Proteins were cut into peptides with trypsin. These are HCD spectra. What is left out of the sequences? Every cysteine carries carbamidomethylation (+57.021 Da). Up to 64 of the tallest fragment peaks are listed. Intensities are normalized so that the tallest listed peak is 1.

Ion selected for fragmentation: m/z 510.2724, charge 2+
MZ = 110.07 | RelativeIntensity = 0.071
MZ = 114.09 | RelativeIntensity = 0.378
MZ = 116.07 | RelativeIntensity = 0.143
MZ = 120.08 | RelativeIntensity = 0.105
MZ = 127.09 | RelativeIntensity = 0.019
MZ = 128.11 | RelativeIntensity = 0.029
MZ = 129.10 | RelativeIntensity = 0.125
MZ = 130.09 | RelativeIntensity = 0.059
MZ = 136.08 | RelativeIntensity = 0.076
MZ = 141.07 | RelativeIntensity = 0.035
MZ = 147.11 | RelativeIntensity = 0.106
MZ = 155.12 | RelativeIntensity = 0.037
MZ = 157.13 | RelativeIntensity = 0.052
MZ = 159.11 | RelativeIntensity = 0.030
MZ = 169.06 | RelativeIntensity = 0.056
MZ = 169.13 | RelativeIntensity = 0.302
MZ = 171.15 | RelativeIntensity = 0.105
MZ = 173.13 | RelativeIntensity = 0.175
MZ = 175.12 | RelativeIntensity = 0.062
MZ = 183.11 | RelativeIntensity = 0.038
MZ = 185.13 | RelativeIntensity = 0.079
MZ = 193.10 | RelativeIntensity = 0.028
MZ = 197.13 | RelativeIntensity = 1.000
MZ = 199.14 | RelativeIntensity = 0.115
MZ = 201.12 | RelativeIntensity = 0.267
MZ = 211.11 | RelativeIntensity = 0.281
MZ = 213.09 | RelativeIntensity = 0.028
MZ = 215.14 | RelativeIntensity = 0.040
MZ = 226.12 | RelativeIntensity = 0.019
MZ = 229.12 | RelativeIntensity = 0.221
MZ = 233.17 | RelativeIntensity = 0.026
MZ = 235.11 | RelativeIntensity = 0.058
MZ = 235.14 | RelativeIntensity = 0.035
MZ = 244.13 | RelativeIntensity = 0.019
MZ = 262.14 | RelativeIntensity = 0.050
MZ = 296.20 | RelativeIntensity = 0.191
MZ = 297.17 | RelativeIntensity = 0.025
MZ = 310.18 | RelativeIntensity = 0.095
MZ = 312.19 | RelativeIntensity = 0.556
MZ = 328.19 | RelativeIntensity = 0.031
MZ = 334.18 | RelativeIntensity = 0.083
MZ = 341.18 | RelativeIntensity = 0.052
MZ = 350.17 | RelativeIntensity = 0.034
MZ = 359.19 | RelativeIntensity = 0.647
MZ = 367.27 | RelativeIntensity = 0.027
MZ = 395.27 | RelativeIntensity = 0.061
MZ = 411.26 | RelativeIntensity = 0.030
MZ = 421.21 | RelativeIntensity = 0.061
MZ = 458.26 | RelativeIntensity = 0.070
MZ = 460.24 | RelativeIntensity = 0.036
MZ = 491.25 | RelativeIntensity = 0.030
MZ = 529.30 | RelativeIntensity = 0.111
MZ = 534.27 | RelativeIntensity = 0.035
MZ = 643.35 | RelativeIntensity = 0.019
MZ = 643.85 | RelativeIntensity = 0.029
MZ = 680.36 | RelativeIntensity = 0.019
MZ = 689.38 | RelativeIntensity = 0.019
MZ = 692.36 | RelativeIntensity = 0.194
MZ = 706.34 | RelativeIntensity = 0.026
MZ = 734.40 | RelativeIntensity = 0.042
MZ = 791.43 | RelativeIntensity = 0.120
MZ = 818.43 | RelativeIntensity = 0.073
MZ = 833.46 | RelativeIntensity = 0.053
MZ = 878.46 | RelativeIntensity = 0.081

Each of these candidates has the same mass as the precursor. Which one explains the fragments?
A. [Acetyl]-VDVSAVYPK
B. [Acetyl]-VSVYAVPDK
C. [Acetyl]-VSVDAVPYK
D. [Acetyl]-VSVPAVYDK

The answer is B.

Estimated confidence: confident
Fragment annotation: 114.09 -> a1 | 129.10 -> y1-H2O | 130.09 -> y1-NH3 | 136.08 -> Y immonium | 147.11 -> y1 | 169.13 -> internal VP-CO | 197.13 -> internal VP | 201.12 -> a2 | 211.11 -> b2-H2O | 213.09 -> internal PD | 229.12 -> b2 | 235.11 -> internal YA | 244.13 -> y2-H2O | 262.14 -> y2 | 310.18 -> b3-H2O | 328.19 -> b3 | 334.18 -> internal VYA | 341.18 -> y3-H2O | 350.17 -> internal SVY | 359.19 -> y3 | 421.21 -> internal SVYA | 458.26 -> y4 | 491.25 -> b4 | 529.30 -> y5 | 643.35 -> b6-H2O | 692.36 -> y6 | 791.43 -> y7 | 878.46 -> y8